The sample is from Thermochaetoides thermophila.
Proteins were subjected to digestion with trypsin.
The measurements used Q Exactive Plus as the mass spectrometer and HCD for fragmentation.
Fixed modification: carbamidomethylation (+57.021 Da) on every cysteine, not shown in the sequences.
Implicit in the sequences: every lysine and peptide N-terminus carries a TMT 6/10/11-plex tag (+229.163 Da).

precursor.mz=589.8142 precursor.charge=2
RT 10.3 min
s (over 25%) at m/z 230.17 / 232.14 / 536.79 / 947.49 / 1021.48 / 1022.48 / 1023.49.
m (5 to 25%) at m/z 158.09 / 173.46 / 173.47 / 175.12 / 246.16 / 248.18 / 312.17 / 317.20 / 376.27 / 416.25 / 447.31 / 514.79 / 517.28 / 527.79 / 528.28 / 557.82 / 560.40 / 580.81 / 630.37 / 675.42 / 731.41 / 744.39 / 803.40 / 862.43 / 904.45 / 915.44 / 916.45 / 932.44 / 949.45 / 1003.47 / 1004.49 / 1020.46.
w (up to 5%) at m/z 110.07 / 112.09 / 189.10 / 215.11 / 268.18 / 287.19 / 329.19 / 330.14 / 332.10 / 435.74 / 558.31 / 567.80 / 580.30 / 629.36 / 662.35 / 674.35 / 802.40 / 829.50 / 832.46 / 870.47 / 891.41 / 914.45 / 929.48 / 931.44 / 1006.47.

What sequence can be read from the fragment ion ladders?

A neutral mass of 1177.614 Da follows from the precursor at m/z 589.8142 with charge 2+.

Reading the y ions from the C-terminus, with water plus a proton (19.018) as the start:
y1 175.12: +156.10 = R
y2 232.14: +57.02 = G
y(n) 662.35: +430.21 = an open gap
y(n) 862.43: +200.08 = tentatively A + E, order unknown
Difference between MH+ and the last y ion: 316.19 = S with the terminal +229.16

b-ion ladder, read starting at the N-terminus, from a single proton (1.007):
b1 317.20: +316.19 = S with the terminal +229.16
b3 517.28: +200.08 = tentatively A + E, order unknown
b4 630.37: +113.09 = L/I
b5 731.41: +101.04 = T
b6 832.46: +101.05 = T
b7 947.49: +115.03 = D
Remainder from the last b ion to MH+ minus water: 213.12 = tentatively G + R, or N + V, order unknown

These singly charged ions give only part of the sequence: S<gap 200.08>LTTDGR. Each L may be isoleucine.

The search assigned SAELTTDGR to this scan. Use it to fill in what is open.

- AE: calculated 200.080, observed 200.08
Calculated mass 1177.614 Da; observed 1177.614 Da.

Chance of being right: 0.99
Annotation:
112.09	imm(R-NH3)
158.09	y1-NH3
175.12	y1
215.11	y2-NH3
230.17	cleaved tag
232.14	y2
317.20	b1
330.14	y3-NH3
517.28	b3
580.81	prec-H2O(2+)
630.37	b4
662.35	y6
731.41	b5
832.46	b6
862.43	y8
929.48	b7-H2O
947.49	b7